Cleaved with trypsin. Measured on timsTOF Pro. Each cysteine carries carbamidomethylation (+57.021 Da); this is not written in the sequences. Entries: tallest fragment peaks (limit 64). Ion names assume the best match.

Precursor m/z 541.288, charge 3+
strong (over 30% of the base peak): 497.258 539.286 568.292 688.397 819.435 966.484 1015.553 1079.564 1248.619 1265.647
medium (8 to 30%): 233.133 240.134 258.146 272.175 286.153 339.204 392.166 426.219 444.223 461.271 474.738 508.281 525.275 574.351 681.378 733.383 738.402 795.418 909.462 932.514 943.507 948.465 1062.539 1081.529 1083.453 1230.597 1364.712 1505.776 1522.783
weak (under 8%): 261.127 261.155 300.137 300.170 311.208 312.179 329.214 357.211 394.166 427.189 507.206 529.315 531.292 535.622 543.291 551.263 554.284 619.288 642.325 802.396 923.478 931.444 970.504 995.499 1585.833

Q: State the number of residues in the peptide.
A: 16 amino acid residues.

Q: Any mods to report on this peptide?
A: Negative.

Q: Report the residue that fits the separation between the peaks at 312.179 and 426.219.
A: The separation is 114.040, consistent with asparagine (N) at residue mass 114.043.

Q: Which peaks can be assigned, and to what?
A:
- y2, 312.179
- y3, 426.219
- y4, 497.258
- y5, 568.292
- y6, 681.378
- y7, 738.402
- y8, 795.418
- y9, 909.462
- y10, 966.484
- y11, 1079.564
- y12, 1265.647
- y13, 1364.712
- y14++, 733.383
- y15, 1522.783
- b3, 258.146
- b4, 357.211
- b5, 543.291
- y5-NH3, 551.263
- y11-NH3, 1062.539
- y12-NH3, 1248.619
- b3-H2O, 240.134
- b4-H2O, 339.204
- b5-H2O, 525.275
- b10-H2O, 923.478
- int. WL-CO, 272.175
- int. VW, 286.153
- int. WL, 300.170
- int. GTVW, 444.223

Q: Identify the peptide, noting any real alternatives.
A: VGTVWLGNGGLAANHR
How sure: almost certain

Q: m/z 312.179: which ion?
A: It is y2 at m/z 312.179: the last 2 residues (HR), charge 1+.

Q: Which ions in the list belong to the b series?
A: b3, b4 and b5.